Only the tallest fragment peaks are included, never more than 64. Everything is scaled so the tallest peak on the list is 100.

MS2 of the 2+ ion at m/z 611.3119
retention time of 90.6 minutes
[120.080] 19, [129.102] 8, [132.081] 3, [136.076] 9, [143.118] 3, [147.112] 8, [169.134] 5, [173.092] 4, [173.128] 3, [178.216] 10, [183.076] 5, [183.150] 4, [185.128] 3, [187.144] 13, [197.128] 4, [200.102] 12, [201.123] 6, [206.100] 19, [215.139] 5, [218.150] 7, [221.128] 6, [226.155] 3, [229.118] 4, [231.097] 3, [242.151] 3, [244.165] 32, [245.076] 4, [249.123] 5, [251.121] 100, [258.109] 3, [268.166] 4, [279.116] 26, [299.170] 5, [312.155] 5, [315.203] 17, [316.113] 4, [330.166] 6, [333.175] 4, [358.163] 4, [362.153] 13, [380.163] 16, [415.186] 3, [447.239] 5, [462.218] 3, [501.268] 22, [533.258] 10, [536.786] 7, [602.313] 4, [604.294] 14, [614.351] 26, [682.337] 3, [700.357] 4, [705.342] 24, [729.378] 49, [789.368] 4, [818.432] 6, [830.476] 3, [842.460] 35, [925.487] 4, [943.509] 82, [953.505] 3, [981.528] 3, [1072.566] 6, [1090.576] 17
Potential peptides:
#1 MFTIDIGEAPK (0.99)
Modified residues: none | Chemical formula: C55H88N12O17S | Explained intensity: 74% | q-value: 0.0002 | Protein: Transmembrane emp24 domain-containing protein 2 (TMED2, Q15363) | Organism: Homo sapiens | Measured neutral mass: 1220.609 Da | Termini: one end was not made by the enzyme
Peak labels: [(251.121, "a2"), (943.509, "y9"), (729.378, "y7"), (842.460, "y8"), (244.165, "y2"), (614.351, "y6"), (279.116, "b2"), (501.268, "y5"), (120.080, "imm F"), (1090.576, "y10"), (315.203, "y3"), (380.163, "b3"), (187.144, "int. TI-CO"), (362.153, "b3-H2O"), (129.102, "y1-H2O"), (147.112, "y1"), (536.786, "y10-H2O^2+"), (1072.566, "y10-H2O"), (330.166, "int. TID"), (201.123, "int. ID-CO"), (221.128, "int. FT-CO"), (249.123, "int. FT"), (299.170, "y6-NH3^2+"), (215.139, "int. TI"), (312.155, "int. TID-H2O"), (602.313, "precursor-H2O^2+"), (229.118, "int. ID"), (197.128, "int. TI-H2O"), (226.155, "y2-H2O"), (258.109, "int. GEA"), (415.186, "int. DIGE")]

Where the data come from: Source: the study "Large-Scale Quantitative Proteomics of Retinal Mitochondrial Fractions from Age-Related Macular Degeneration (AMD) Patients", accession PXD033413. The sample was sourced from Homo sapiens. The sample: material: retinal pigment epithelium, organelle-enriched fraction; clinical group: early AMD (Minnesota Grading System stage 2). The protein sample was treated with trypsin for digestion. The spectra were recorded on Orbitrap Fusion Lumos.